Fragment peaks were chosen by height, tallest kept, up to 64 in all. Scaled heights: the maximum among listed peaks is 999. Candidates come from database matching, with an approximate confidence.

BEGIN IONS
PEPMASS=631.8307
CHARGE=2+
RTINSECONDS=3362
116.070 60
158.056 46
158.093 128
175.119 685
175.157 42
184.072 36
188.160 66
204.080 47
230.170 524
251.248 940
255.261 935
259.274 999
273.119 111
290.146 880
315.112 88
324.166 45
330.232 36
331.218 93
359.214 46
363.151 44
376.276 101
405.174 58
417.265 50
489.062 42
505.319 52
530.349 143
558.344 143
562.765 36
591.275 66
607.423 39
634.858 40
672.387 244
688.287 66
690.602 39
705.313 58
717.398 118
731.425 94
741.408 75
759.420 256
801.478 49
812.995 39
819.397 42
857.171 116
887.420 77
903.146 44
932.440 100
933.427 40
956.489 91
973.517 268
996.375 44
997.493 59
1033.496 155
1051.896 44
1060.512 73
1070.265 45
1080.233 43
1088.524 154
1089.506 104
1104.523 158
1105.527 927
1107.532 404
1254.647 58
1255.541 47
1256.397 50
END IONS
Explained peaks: 290.146 = y2; 175.119 = y1; 230.170 = whole tag; 973.517 = b7; 759.420 = b5; 672.387 = b4; 530.349 = a3; 558.344 = b3; 158.093 = y1-NH3; 273.119 = y2-NH3; 932.440 = y8; 731.425 = a5; 331.218 = b1; 956.489 = b7-NH3; 741.408 = b5-H2O; 591.275 = y5; 688.287 = y6-NH3; 705.313 = y6; 405.174 = y3; 417.265 = a2
Proposed peptides:
1. (tmt)-TNLNSVDDR (confidence 99%)
Formula: C48[13C]4H88N15[15N]O20 | Backbone bonds with an ion: 7 of 8 | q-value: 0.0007 | Protein: Uncharacterized protein (MGAL_10B085154, A0A8B6C705) | Taxon: Mytilus galloprovincialis | Precursor neutral mass: 1261.647 Da

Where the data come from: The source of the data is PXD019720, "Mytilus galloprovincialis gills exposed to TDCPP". Sample: Mytilus galloprovincialis. Sample conditions: run type: fraction series; material: gills; mixed conditions: control, solvent control (acetone) and TDCPP 10 µg/L at 7 and 28 days; extract: high pH reversed-phase peptide fraction; fraction: fraction 1. Digestion protease: trypsin. The experiment used LTQ Orbitrap Elite as its mass spectrometer.